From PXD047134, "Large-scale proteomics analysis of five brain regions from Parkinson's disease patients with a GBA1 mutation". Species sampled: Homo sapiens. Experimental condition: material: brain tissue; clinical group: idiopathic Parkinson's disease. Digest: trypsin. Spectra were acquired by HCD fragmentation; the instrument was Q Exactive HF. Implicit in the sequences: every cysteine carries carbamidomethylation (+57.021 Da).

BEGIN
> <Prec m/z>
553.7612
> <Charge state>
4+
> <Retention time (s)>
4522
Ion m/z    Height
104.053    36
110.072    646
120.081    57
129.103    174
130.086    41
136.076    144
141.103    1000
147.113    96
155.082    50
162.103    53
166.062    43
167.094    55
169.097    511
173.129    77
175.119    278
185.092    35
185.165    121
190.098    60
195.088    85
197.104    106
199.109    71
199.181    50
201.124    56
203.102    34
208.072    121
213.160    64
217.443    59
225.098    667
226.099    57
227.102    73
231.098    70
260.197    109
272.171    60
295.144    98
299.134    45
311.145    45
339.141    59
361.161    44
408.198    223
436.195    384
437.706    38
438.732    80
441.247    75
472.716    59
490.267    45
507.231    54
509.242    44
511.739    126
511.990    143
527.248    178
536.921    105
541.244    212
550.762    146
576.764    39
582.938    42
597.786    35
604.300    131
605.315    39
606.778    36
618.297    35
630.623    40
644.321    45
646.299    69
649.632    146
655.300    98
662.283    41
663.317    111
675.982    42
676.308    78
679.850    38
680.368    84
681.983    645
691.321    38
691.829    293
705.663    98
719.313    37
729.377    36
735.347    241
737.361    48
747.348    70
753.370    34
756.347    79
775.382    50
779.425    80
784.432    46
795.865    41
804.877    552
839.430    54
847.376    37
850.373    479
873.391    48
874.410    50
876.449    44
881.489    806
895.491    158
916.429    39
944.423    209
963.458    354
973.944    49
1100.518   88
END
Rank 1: PAPGSGHPEGPGAHLDMNSLDR
Confidence: very likely
Also possible: PAPGSGHPEGGPAHLDMNSLDR (long shot)
Two adjacent residues could be the other way round.
Chemical formula: C92H142N30O32S; Calculated mass: 2211.0127 Da; Matched intensity: 51%; Bonds covered: 14 of 21; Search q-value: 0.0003; Protein's organism: Homo sapiens; Neutral mass: 2211.016 Da
Identified fragments for the leading candidate: 141.103: a2 | 110.072: Imm-H | 681.983: y20^3+ | 169.097: b2 | 850.373: y7 | 436.195: internal PGSGH | 963.458: y8 | 691.829: y13^2+ | 175.119: y1 | 735.347: y6 | 649.632: y19^3+ | 550.762: y9^2+ | 511.990: y20^4+ iso1 | 604.300: y5 | 511.739: y20^4+ | 663.317: y12^2+ | 705.663: y21^3+ | 1100.518: y9 | 195.088: internal GH | 756.347: y14^2+ | 173.129: internal SL-28 | 227.102: internal PE | 199.109: internal PE-28 | 747.348: y14-18^2+ | 339.141: internal GSGH | 201.124: internal SL | 167.094: internal GH-28 | 155.082: internal PG | 973.944: y19^2+ | 299.134: internal PGSG | 490.267: y4 | 795.865: b17-18^2+ | 630.623: y18^3+ | 104.053: Imm-M